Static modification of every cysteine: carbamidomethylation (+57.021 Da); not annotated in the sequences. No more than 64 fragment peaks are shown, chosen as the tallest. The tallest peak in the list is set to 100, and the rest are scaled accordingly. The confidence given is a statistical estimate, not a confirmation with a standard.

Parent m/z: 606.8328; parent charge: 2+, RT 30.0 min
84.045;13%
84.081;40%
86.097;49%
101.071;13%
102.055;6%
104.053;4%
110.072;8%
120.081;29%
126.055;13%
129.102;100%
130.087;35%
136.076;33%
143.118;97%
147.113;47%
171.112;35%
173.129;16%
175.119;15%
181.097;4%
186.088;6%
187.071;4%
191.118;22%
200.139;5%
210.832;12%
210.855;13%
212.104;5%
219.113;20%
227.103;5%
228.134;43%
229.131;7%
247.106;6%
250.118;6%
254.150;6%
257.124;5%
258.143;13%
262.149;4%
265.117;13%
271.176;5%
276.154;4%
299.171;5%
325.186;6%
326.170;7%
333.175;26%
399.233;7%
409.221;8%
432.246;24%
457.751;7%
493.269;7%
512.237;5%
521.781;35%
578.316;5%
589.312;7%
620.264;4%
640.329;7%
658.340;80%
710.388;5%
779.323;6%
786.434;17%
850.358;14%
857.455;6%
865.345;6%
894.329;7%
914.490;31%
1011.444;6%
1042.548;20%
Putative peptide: GLGAGAKPEVGEK (confidence 0.99)
Molecular formula: C52H89N15O18
Matched intensity: 71%
Bond coverage: 10 of 12
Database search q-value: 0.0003
Neutral mass: 1211.651 Da
Peak assignments: 84.045 = imm E-H2O; 84.081 = imm K-NH3; 86.097 = imm L/I; 102.055 = imm E; 129.102 = y1-H2O; 130.087 = y1-NH3; 143.118 = a2; 147.113 = y1; 171.112 = b2; 186.088 = internal GAG; 187.071 = internal GE; 200.139 = a3; 227.103 = internal PE; 228.134 = b3; 257.124 = internal GAGA; 258.143 = y2-H2O; 271.176 = a4; 276.154 = y2; 299.171 = b4; 326.170 = internal PEV; 333.175 = y3; 409.221 = b6-H2O; 432.246 = y4; 457.751 = y9(2+); 493.269 = y10(2+); 512.237 = internal PEVGE; 521.781 = y11(2+); 578.316 = y12(2+); 640.329 = y6-H2O; 658.340 = y6; 786.434 = y7; 914.490 = y9; 1042.548 = y11

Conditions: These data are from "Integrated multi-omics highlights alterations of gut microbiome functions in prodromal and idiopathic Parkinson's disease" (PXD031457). Sample details: organism: human gut metagenome; material: feces. Digestion protease: trypsin. Instrument: Q Exactive HF.